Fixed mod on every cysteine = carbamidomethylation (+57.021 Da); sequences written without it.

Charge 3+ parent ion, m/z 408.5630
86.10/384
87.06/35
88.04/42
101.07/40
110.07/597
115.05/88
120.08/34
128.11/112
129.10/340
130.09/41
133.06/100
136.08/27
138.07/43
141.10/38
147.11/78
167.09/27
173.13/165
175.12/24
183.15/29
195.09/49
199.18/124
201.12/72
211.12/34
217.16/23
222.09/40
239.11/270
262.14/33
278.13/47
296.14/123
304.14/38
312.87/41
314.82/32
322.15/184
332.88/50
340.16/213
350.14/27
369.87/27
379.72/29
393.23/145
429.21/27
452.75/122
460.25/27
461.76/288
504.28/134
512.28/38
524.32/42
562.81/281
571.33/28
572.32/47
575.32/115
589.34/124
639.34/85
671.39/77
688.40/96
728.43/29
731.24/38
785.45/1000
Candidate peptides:
1) VTTHPLAK(gg)DK	99%
Modifications: a diglycine remnant of ubiquitin on K8 | Precursor error: +0.2 ppm | Explained intensity: 75% | Backbone bonds with an ion: 9 of 9 | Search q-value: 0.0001 | Source protein: Parkinson disease protein 7 homolog (Park7, Q99LX0) | Protein positions: 123-132 | Taxon: Mus musculus | Order taken from the database: none
Ion assignments: y1 at 147.11 | y2 at 262.14 | y3 at 504.28 | y4 at 575.32 | y5 at 688.40 | y6 at 785.45 | y6^2 at 393.23 | y7^2 at 461.76 | y8^2 at 512.28 | y9^2 at 562.81 | b2 at 201.12 | y1-18 at 129.10 | y1-17 at 130.09 | y7-18^2 at 452.75 | a2 at 173.13 | internal TH-28 at 211.12 | internal TH at 239.11 | internal TTH-18 at 322.15 | internal TTH at 340.16 | internal AK(gg)D at 429.21 | internal PLAK(gg) at 524.32 | internal PLAK(gg)D at 639.34 | imm L/I at 86.10 | imm D at 88.04 | imm H at 110.07

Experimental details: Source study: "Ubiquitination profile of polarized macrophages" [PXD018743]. This one is from Mus musculus. Peptides were produced with trypsin as the protease. Note that the data were acquired on Q Exactive with HCD fragmentation.